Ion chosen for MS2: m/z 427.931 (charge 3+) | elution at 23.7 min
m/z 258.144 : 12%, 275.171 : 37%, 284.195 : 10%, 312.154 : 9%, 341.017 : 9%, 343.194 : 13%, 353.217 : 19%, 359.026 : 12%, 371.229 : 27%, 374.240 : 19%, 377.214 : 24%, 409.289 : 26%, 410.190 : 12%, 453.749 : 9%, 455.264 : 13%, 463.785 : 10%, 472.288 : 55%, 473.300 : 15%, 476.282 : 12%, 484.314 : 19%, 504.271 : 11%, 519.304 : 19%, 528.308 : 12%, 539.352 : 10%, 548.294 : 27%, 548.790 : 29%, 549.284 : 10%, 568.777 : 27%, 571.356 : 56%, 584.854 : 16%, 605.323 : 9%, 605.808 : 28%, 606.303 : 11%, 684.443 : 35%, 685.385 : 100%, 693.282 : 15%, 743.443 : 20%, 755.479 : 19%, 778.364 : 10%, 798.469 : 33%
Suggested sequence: LLEKLPDVVAGK (0.99)
Modified residues: none
Elemental formula: C59H104N14O17
Share of listed intensity explained: 42%
Bond coverage: 8 of 11
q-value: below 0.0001
Taxon: Myxococcus xanthus
Neutral mass: 1280.771 Da
Order taken from the database: P6-D7, A10-K12
Annotated peaks:
mz,ion
685.385,y7
275.171,y3
798.469,y8
371.229,internal LEK
519.304,y10-H2O^2
484.314,b4
374.240,y4
353.217,internal LEK-H2O
584.854,y11^2
473.300,y5
343.194,y7^2
258.144,y3-NH3
528.308,y10^2
463.785,y9^2
312.154,internal PDV

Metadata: Sample: Myxococcus xanthus DK 1622. Recorded for this sample: strain: DK1622 background; material: cells. Protein digestion was performed with trypsin. MS instrument: Orbitrap Exploris 480 | fragmentation: HCD.